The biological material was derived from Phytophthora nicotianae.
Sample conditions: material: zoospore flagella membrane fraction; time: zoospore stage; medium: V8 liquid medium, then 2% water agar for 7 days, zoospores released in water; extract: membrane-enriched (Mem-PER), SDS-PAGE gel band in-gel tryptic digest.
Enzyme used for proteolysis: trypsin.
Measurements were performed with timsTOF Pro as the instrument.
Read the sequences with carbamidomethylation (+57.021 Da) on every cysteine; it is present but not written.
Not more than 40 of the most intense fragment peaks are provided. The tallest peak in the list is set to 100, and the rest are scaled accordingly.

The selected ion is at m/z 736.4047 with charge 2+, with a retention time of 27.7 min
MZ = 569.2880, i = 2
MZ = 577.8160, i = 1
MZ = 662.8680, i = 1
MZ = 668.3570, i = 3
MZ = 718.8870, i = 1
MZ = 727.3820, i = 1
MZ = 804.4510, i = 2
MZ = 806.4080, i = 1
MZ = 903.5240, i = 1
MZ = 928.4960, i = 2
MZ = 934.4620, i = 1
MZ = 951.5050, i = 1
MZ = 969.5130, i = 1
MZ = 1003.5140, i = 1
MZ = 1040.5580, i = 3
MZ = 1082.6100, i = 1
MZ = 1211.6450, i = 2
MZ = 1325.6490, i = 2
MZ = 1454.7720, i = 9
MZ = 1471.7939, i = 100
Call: FGLNHVTSLIENK [probable]
Mods: none
Precursor mass error: +8.0 ppm
Explained intensity: 84%
Cleavages seen: 7 of 12
Precursor neutral mass: 1470.795 Da
Fragment ions:
MZ = 569.2880, i = 2, id = b5
MZ = 577.8160, i = 1, id = y10^2
MZ = 662.8680, i = 1, id = y12^2
MZ = 668.3570, i = 3, id = b6
MZ = 718.8870, i = 1, id = n/a
MZ = 727.3820, i = 1, id = n/a
MZ = 804.4510, i = 2, id = y7
MZ = 806.4080, i = 1, id = n/a
MZ = 903.5240, i = 1, id = y8
MZ = 928.4960, i = 2, id = n/a
MZ = 934.4620, i = 1, id = n/a
MZ = 951.5050, i = 1, id = b9-H2O
MZ = 969.5130, i = 1, id = b9
MZ = 1003.5140, i = 1, id = n/a
MZ = 1040.5580, i = 3, id = n/a
MZ = 1082.6100, i = 1, id = b10
MZ = 1211.6450, i = 2, id = b11
MZ = 1325.6490, i = 2, id = n/a
MZ = 1454.7720, i = 9, id = n/a
MZ = 1471.7939, i = 100, id = precursor